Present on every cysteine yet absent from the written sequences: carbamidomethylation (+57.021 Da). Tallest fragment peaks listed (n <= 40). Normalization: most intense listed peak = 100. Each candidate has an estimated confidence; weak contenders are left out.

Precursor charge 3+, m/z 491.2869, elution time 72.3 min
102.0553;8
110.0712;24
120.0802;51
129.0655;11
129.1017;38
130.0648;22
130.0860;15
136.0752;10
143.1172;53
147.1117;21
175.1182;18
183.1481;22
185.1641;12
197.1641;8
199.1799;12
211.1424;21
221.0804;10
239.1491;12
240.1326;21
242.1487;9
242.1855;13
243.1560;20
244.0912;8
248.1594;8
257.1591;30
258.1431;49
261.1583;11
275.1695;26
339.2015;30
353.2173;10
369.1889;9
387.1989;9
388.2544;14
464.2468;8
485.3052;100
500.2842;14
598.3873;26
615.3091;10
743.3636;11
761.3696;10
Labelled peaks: 147.1117 y_1 +K, 275.1695 y_2 +Q, 388.2544 y_3 +L, 485.3052 y_4 +P, 243.1560 y_4++, 598.3873 y_5 +L, 258.1431 b_2 +EK, 129.1017 y_1-H2O, 130.0860 y_1-NH3, 257.1591 y_2-H2O, 240.1326 b_2-H2O, 387.1989 b_3-H2O, 500.2842 b_4-H2O, 615.3091 b_5-H2O, 743.3636 b_6-H2O, 102.0553 a_1, 183.1481 int. LP-CO, 211.1424 int. LP, 242.1487 int. QL, 244.0912 int. DQ, 261.1583 int. FL, 339.2015 int. PLQ, 120.0802 immonium F
Likeliest peptide: EKFLDQLLPLQK
Confidence in the match: 99%
Modifications: none
Elemental formula: C69H114N16O19
Monoisotopic mass: 1470.8446 Da
Mass error: -3.9 ppm
Cleavages seen: 6 of 11
Source protein: Pyruvate, phosphate dikinase (ppdK, A0A0K2GF53)
Organism: Nitrospira moscoviensis
Residues the ladder does not order: E1-K2, F3-L7

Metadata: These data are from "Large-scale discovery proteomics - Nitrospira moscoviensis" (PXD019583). Source organism: Nitrospira moscoviensis. The enzyme used for digestion was trypsin. The mass spectrometer used for acquisition was Q Exactive.